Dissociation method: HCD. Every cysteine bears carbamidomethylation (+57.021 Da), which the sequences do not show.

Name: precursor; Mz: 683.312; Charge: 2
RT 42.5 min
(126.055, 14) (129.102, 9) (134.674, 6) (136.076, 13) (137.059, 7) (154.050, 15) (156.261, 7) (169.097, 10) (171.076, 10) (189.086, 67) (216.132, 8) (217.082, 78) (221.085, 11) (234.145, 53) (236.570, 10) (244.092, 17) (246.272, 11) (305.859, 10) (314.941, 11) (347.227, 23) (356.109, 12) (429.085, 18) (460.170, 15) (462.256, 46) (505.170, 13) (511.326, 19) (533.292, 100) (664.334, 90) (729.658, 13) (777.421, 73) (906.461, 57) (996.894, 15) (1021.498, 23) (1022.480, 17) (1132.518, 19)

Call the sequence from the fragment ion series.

Precursor m/z 683.312, charge 2+, neutral mass 1364.609 Da.

Beginning at water plus a proton (19.018), read the y ions from the C-terminus:
y2 234.145: +215.127 = tentatively K + S, order unknown
y3 347.227: +113.082 = L/I
y4 462.256: +115.029 = D
y5 533.292: +71.036 = A
y6 664.334: +131.042 = M
y7 777.421: +113.087 = L/I
y8 906.461: +129.040 = E
y9 1021.498: +115.037 = maybe D
Subtract the last y ion from the whole peptide (MH+): 344.12 = an unresolved gap

b ladder (N-terminus first), start = proton (1.007):
b2 217.082: +216.075 = tentatively D + T, or E + S, order unknown
b4 460.170: +243.088 = tentatively D + Q, or E + N, or G + W, order unknown

Given the precursor mass, the b ion at 217.082 and the y ion at 1021.498 break bonds that are 128.04 apart: Q

Combined: (216.075 Da)Q(115.037 Da)ELMADL(215.127 Da). These steps give only the mass of each gap. Any L could be I.

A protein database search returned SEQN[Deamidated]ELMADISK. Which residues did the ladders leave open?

SE weighs 216.075, for the gap of 216.075.
N[Deamidated] weighs 115.027, for the gap of 115.037.
SK weighs 215.127, for the gap of 215.127.
Calculated mass 1364.613 Da; observed 1364.609 Da.

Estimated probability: 0.98
Matched peaks: 129.102 = y1-H2O; 189.086 = a2; 216.132 = y2-H2O; 217.082 = b2; 234.145 = y2; 244.092 = int(QN[Deamidated]); 347.227 = y3; 460.170 = b4; 462.256 = y4; 533.292 = y5; 664.334 = y6; 777.421 = y7; 906.461 = y8; 1021.498 = y9; 1132.518 = y10-NH3